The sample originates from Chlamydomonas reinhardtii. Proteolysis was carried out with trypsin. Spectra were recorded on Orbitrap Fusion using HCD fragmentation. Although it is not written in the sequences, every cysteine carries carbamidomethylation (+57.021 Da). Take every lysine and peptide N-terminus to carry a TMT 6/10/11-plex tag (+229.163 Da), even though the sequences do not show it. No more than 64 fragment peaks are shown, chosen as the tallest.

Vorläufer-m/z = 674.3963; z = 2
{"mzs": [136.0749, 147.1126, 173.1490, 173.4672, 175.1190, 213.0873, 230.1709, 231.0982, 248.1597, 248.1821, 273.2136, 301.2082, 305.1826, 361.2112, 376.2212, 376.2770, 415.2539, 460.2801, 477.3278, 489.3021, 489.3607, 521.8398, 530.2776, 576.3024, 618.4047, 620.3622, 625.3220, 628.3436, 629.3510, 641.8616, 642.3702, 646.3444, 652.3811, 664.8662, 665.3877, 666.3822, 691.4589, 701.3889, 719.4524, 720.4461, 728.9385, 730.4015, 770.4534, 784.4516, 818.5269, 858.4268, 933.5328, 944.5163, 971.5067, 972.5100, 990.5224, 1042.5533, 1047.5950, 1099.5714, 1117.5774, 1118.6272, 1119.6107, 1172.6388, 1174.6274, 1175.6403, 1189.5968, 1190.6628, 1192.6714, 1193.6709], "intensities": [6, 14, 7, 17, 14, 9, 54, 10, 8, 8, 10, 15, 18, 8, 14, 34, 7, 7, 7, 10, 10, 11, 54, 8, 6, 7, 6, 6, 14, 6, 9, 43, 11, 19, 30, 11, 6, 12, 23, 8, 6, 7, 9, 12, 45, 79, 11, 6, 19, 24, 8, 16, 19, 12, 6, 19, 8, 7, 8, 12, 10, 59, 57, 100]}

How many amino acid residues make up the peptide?
Its length is 8 residues.

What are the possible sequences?
1. ANDVTELK [very high, 99%]

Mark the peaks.
376.2770,y1
489.3607,y2
618.4047,y3
719.4524,y4
818.5269,y5
933.5328,y6
1047.5950,y7
301.2082,b1
415.2539,b2
530.2776,b3
629.3510,b4
730.4015,b5
972.5100,b7
273.2136,a1
665.3877,precursor-H2O^2+
230.1709,whole tag

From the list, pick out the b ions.
b1, b2, b3, b4, b5 and b7.

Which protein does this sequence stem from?
Uncharacterized protein (CHLRE_14g630847v5, A8IUU3), residues 381 to 388 (not unique: other genes encoding it, 1).